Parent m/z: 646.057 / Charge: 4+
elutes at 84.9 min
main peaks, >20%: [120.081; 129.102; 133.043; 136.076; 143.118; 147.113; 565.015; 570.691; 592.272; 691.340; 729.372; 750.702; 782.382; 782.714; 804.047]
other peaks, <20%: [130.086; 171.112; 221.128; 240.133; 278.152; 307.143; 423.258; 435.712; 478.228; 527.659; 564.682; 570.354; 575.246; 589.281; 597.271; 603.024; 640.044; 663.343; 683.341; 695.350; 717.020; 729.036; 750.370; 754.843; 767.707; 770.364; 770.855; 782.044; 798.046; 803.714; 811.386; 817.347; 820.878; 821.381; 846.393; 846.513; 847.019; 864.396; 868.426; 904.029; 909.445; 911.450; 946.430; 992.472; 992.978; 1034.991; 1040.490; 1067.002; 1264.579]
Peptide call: KGEYNVYSTFQSHEPEFDYLK
Estimated probability: 0.90
Modified residues: none; Theoretical neutral mass: 2580.1809 Da; Share of listed intensity explained: 32%; Bonds covered: 12 of 20; Organism: Trichoplusia ni; Neutral mass: 2580.199 Da; Residues the ladder does not order: K1-Y4, F10-Q11, P15-D18, Y19-L20
Interpreted peaks: 147.113 y1, 423.258 y3, 911.450 y7, 1040.490 y8, 589.281 y9^2+, 1264.579 y10, 770.364 y12^2+, 820.878 y13^2+, 864.396 y14^2+, 478.228 b4, 592.272 b5, 691.340 b6, 129.102 y1-18, 130.086 y1-17, 575.246 b5-17, 663.343 a6, 120.081 imm. F, 136.076 imm. Y, 821.381 y13^2+ isotope

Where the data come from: Species of origin: Trichoplusia ni. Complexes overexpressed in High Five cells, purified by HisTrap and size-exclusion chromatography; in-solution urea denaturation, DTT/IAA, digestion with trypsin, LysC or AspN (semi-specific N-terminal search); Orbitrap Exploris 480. Conditions of this sample: strain: High Five cells; material: purified recombinant human UBR4/KCMF1/CALM1 complex with copurified insect proteins; extract: HisTrap affinity and size-exclusion purification. For digestion, trypsin was used. Spectra from Orbitrap Exploris 480, fragmentation method HCD.